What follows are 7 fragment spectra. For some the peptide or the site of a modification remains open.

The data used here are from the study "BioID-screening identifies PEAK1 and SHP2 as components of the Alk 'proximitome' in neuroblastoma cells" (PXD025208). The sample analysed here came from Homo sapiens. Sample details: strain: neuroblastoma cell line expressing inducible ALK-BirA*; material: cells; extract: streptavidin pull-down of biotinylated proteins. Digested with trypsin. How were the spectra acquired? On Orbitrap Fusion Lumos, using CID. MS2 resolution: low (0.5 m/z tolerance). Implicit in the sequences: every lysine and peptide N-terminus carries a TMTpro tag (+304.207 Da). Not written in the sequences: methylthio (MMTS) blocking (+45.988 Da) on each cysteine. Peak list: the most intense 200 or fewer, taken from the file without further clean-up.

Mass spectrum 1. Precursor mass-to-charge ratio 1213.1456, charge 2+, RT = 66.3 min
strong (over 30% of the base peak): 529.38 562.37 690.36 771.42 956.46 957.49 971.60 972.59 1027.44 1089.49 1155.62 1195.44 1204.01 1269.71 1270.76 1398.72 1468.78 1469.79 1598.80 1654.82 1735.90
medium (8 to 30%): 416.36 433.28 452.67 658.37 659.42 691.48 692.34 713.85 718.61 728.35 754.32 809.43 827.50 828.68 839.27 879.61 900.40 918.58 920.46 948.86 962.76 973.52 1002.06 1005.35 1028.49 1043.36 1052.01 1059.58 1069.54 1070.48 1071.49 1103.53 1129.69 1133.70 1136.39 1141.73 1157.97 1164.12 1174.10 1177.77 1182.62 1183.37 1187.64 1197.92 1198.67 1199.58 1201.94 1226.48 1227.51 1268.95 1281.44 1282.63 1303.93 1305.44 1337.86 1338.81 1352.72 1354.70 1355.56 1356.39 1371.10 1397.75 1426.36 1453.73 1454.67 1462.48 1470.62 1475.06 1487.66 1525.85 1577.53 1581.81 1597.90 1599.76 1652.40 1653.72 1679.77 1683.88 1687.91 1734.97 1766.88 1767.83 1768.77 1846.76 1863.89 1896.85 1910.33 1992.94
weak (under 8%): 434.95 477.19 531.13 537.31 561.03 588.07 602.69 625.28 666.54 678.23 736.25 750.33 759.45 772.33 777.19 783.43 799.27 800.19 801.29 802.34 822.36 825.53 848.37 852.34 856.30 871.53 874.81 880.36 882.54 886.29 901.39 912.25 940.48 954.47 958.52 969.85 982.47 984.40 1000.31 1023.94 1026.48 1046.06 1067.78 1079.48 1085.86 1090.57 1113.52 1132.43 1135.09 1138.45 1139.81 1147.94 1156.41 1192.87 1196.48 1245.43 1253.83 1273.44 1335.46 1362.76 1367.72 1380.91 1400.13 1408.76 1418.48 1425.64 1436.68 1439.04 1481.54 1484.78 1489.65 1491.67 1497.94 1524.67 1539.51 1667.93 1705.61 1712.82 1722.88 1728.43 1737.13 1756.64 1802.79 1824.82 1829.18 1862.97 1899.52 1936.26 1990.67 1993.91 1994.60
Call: QEQHEAQAQ[+0.9840]VAELELQLR - 80%; or QEQHEAQAQVAELELQLR as its M+1 isotope - 5%
Deamidation and a 13C precursor both add about 1 Da.
Observed mass: 2424.277 Da
Identified fragments under the best match: 416.36 = y3, 529.38 = y4, 658.37 = y5, 771.42 = y6, 900.40 = y7, 971.60 = y8, 1070.48 = y9, 1199.58 = y10, 1270.76 = y11, 1398.72 = y12, 1469.79 = y13, 1598.80 = y14, 1735.90 = y15, 1863.89 = y16, 433.28 = b1, 562.37 = b2, 690.36 = b3, 827.50 = b4, 956.46 = b5, 1027.44 = b6, 1155.62 = b7, 1226.48 = b8, 1355.56 = b9, 1454.67 = b10, 1525.85 = b11, 1654.82 = b12, 1896.85 = b14, 882.54 = y7-H2O, 954.47 = y8-NH3, 1182.62 = y10-NH3, 1581.81 = y14-NH3, 809.43 = b4-H2O, 1138.45 = b7-NH3, 1436.68 = b10-H2O, 1198.67 = a8, 1992.94 = y17 or b15-NH3, 1204.01 = precursor-H2O^2+, 691.48 = b3 isotope, 772.33 = y6 isotope, 828.68 = b4 isotope, 957.49 = b5 isotope, 972.59 = y8 isotope, 1028.49 = b6 isotope, 1071.49 = y9 isotope, 1227.51 = b8 isotope, 1356.39 = b9 isotope, 1470.62 = y13 isotope, 1599.76 = y14 isotope

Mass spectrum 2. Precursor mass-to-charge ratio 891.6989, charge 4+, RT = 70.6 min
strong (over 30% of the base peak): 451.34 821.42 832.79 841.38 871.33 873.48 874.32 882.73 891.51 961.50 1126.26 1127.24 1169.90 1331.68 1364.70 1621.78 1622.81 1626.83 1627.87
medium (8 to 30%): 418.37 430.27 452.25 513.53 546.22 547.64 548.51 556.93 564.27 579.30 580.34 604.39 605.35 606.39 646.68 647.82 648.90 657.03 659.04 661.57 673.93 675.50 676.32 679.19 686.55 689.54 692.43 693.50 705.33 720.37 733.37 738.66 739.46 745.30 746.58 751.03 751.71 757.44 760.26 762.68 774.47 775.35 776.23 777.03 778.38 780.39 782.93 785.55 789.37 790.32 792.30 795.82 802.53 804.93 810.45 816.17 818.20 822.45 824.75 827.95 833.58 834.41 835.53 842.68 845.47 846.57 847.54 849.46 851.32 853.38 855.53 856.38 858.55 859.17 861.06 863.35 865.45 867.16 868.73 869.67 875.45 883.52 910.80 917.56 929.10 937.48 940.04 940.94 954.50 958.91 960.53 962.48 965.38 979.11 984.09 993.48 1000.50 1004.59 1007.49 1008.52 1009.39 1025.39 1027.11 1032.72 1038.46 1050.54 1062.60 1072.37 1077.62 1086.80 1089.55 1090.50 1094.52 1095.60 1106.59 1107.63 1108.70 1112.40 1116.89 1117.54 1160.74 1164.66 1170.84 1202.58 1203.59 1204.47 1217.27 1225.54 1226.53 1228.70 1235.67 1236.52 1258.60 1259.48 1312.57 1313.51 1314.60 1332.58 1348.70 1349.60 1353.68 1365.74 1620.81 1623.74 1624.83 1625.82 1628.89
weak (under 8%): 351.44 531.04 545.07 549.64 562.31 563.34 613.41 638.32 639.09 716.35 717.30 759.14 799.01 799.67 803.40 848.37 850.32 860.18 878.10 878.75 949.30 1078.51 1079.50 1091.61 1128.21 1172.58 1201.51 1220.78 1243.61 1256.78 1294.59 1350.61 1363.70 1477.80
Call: M[+15.9949]TNNEDSLSPTSSTLSNLELDAAEKDR as its M+1 isotope - 99%
Backbone bonds with an ion: 8 of 26
Observed mass: 3562.766 Da (M+1 peak)
Identified fragments: 940.04 = y14^2+, 1027.11 = y16^2+, 1077.62 = y17^2+, 1126.26 = y18^2+, 1169.90 = y19^2+, 1025.39 = b6, 1112.40 = b7, 1225.54 = b8, 1312.57 = b9, 1050.54 = b17^2+, 1294.59 = b9-H2O, 993.48 = y6 or b16^2+, 1226.53 = b8 isotope, 1313.51 = b9 isotope

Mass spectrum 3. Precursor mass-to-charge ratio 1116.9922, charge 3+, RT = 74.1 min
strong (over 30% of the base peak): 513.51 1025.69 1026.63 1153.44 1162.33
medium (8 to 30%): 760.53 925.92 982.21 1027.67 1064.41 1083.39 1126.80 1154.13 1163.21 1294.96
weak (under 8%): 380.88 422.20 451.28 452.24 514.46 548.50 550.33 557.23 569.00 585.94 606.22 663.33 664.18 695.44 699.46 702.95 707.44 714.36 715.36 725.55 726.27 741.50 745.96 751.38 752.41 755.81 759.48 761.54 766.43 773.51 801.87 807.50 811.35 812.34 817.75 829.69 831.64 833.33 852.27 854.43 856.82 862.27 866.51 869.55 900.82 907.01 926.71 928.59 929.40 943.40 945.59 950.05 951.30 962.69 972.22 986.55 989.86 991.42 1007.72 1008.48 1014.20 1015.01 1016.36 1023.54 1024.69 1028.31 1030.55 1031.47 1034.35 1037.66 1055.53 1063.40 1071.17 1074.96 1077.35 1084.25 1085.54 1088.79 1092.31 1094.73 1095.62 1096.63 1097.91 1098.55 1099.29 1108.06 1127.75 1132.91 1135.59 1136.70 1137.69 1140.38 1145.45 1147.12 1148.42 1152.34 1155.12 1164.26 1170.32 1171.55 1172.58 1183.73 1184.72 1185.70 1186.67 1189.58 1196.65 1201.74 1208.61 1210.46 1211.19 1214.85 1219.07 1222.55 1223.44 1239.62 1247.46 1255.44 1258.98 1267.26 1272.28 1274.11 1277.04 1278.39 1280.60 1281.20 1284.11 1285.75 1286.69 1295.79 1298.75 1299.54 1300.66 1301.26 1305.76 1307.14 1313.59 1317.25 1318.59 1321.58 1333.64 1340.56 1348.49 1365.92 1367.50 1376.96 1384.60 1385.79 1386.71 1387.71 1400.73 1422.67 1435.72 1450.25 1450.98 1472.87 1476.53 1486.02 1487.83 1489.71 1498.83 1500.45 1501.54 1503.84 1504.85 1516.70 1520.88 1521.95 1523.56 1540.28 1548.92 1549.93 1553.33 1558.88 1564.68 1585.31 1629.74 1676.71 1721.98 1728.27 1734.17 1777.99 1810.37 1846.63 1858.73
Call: KAN[+0.9840]TLPTSVTVEISDSAPPAPLVK - 85%; or KANTLPTSVTVEISDSAPPAPLVK as its M+1 isotope - 5%
Deamidation and a 13C precursor both add about 1 Da.
Backbone bonds with an ion: 13 of 23
Observed mass: 3347.955 Da
Identified fragments under the best match: 451.28 = y1, 760.53 = y4, 831.64 = y5, 928.59 = y6, 1025.69 = y7, 513.51 = y7^2+, 1096.63 = y8, 1183.73 = y9, 1298.75 = y10, 1385.79 = y11, 1024.69 = b4, 1137.69 = b5, 1721.98 = b11, 925.92 = b12^2+, 1083.39 = b15^2+, 1126.80 = b16^2+, 1162.33 = b17^2+, 1211.19 = b18^2+, 1294.96 = b20^2+, 452.24 = y1 isotope, 929.40 = y6 isotope, 1026.63 = y7 isotope, 1184.72 = y9 isotope, 1386.71 = y11 isotope

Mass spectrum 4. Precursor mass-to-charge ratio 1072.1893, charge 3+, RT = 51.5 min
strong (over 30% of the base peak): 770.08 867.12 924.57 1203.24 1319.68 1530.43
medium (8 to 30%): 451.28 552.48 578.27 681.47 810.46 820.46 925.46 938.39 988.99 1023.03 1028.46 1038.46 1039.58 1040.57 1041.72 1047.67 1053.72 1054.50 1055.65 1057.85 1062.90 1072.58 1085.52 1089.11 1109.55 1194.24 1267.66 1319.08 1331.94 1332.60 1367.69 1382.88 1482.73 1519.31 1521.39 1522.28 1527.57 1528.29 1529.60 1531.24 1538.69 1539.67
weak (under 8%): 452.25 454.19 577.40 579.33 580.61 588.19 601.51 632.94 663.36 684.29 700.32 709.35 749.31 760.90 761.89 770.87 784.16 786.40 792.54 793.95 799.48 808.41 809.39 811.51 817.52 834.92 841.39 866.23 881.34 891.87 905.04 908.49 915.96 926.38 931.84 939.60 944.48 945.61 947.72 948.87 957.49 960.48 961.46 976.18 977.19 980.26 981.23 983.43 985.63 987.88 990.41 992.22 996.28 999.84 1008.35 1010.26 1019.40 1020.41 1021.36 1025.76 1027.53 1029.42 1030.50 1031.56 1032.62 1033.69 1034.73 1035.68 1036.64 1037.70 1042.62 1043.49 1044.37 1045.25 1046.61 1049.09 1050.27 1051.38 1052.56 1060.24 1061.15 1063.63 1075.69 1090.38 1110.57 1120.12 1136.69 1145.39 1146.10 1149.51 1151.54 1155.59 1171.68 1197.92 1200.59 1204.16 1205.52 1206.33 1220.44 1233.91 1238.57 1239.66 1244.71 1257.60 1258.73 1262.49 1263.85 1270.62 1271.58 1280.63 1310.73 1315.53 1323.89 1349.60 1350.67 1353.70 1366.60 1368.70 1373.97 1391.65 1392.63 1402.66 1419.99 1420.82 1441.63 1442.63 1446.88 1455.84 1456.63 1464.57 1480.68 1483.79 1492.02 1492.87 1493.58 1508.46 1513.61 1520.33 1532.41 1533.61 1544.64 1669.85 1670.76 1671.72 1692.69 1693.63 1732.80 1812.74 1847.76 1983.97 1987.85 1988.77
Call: ASN[+0.9840]GNARPETVTNDDEEALDEETK - 98%
Backbone bonds with an ion: 14 of 23
Observed mass: 3213.546 Da
Identified fragments: 451.28 = y1, 552.48 = y2, 681.47 = y3, 810.46 = y4, 925.46 = y5, 1038.46 = y6, 1109.55 = y7, 1238.57 = y8, 1367.69 = y9, 1482.73 = y10, 1812.74 = y13, 1319.08 = y21^2+, 578.27 = b3, 749.31 = b5, 820.46 = b6, 1402.66 = b11, 1732.80 = b14, 867.12 = b14^2+, 924.57 = b15^2+, 988.99 = b16^2+, 1053.72 = b17^2+, 1089.11 = b18^2+, 1203.24 = b20^2+, 1267.66 = b21^2+, 1331.94 = b22^2+, 1382.88 = b23^2+, 663.36 = y3-H2O, 1194.24 = b20-H2O^2+, 452.25 = y1 isotope, 579.33 = b3 isotope, 811.51 = y4 isotope, 926.38 = y5 isotope, 1110.57 = y7 isotope, 1368.70 = y9 isotope, 1483.79 = y10 isotope

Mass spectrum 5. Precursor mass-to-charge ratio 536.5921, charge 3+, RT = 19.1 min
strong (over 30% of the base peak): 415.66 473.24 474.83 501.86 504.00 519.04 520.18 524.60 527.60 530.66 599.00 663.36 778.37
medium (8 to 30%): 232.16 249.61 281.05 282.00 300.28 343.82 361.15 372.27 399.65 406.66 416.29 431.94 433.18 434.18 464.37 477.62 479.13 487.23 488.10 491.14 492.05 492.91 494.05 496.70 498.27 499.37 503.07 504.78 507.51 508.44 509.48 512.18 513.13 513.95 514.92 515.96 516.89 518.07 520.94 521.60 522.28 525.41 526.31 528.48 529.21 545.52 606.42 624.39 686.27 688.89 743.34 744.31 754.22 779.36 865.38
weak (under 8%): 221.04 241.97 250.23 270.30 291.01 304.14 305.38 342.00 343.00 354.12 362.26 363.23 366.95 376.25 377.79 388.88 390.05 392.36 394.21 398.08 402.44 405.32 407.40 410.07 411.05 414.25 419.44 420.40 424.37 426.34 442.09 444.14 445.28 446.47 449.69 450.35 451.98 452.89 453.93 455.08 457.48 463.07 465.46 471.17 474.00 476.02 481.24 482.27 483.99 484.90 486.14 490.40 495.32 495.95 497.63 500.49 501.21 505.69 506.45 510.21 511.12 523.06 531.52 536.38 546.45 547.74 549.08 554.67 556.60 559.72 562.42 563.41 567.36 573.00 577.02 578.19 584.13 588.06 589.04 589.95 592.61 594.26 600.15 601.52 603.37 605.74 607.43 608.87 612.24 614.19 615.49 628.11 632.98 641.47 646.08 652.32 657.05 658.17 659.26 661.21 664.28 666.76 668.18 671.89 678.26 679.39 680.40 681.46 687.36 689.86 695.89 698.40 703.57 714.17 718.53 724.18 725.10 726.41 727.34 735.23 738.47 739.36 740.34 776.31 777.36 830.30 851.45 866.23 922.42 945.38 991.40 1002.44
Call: ETAGN[+0.9840]SGSTHEGR - 99%
Backbone bonds with an ion: 10 of 12
Observed mass: 1606.754 Da
Identified fragments: 232.16 = y2, 361.15 = y3, 498.27 = y4, 249.61 = y4^2+, 300.28 = y5^2+, 686.27 = y6, 343.82 = y6^2+, 743.34 = y7, 372.27 = y7^2+, 415.66 = y8^2+, 945.38 = y9, 473.24 = y9^2+, 1002.44 = y10, 501.86 = y10^2+, 434.18 = b1, 606.42 = b3, 663.36 = b4, 778.37 = b5, 865.38 = b6, 922.42 = b7, 624.39 = b10^2+, 688.89 = b11^2+, 530.66 = precursor-H2O^3+, 499.37 = y4 isotope, 607.43 = b3 isotope, 664.28 = b4 isotope, 744.31 = y7 isotope, 779.36 = b5 isotope, 866.23 = b6 isotope

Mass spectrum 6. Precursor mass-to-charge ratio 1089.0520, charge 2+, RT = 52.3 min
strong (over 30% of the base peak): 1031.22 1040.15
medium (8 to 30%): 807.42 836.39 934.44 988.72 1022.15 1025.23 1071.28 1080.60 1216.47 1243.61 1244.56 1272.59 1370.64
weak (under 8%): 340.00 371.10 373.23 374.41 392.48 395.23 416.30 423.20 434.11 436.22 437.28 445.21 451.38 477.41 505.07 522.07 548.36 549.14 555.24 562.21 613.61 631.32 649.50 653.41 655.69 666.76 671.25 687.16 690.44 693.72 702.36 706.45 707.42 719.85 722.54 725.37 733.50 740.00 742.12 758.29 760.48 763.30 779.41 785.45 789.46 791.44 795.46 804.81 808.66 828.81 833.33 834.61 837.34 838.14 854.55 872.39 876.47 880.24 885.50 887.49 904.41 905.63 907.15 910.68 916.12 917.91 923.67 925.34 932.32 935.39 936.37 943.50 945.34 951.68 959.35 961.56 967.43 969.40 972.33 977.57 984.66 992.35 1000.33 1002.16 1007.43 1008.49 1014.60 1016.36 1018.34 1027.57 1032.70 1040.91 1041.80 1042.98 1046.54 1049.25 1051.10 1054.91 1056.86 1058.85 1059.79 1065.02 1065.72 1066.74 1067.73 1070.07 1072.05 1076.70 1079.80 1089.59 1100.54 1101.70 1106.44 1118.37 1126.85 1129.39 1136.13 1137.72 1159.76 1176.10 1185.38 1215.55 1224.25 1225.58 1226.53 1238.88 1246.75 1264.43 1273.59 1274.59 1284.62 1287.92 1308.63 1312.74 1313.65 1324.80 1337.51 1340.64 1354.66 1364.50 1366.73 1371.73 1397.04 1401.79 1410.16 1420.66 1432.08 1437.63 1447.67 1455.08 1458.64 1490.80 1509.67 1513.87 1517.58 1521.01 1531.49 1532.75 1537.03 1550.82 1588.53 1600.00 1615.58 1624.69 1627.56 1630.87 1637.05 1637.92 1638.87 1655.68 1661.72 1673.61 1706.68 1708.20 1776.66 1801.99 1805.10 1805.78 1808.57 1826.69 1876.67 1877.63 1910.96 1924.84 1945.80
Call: SLGSASPGPGQPPLSS[+79.9663]PTR - 90%
Backbone bonds with an ion: 4 of 18
Observed mass: 2176.089 Da
Identified fragments: 934.44 = y8, 1216.47 = y11, 1370.64 = y13, 807.42 = b6, 961.56 = b8, 1243.61 = b11, 1340.64 = b12, 836.39 = y8-H3PO4, 1272.59 = y13-H3PO4, 702.36 = b5-H2O, 789.46 = b6-H2O, 943.50 = b8-H2O, 1225.58 = b11-H2O, 1040.15 = precursor-H3PO4^2+, 935.39 = y8 isotope, 1244.56 = b11 isotope, 1371.73 = y13 isotope

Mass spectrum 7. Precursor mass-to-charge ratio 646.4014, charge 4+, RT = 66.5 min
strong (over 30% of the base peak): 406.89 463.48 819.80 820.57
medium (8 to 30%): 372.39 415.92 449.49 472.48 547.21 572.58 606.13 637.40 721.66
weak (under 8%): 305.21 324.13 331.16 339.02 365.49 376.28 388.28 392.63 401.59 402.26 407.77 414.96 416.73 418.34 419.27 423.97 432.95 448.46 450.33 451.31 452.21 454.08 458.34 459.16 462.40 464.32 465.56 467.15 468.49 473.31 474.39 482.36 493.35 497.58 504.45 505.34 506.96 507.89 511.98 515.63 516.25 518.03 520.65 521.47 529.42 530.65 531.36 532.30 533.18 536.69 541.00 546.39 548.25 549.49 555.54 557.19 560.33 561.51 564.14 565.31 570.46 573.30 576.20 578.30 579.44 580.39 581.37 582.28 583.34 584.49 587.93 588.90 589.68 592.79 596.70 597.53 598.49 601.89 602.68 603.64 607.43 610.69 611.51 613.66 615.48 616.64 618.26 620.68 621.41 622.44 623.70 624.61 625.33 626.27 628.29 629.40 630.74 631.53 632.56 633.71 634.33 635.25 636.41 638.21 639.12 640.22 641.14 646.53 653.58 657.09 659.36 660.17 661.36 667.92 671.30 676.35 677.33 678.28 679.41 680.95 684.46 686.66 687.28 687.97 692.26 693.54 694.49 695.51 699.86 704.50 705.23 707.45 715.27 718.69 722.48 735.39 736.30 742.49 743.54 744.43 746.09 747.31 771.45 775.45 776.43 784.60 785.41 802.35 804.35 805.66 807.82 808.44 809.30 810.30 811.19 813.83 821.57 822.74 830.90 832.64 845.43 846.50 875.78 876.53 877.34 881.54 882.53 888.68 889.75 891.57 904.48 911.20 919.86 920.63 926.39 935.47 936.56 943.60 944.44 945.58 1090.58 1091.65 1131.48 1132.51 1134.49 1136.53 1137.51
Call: TSLHSIPVTVEVKPVLPR as its M+2 isotope - 99%
Backbone bonds with an ion: 6 of 17
Observed mass: 2581.576 Da (M+2 peak)
Identified fragments: 581.37 = y5, 721.66 = y10^2+, 819.80 = y12^2+, 606.13 = b3, 743.54 = b4, 372.39 = b4^2+, 415.92 = b5^2+, 943.60 = b6, 472.48 = b6^2+, 406.89 = b5-H2O^2+, 463.48 = b6-H2O^2+, 744.43 = b4 isotope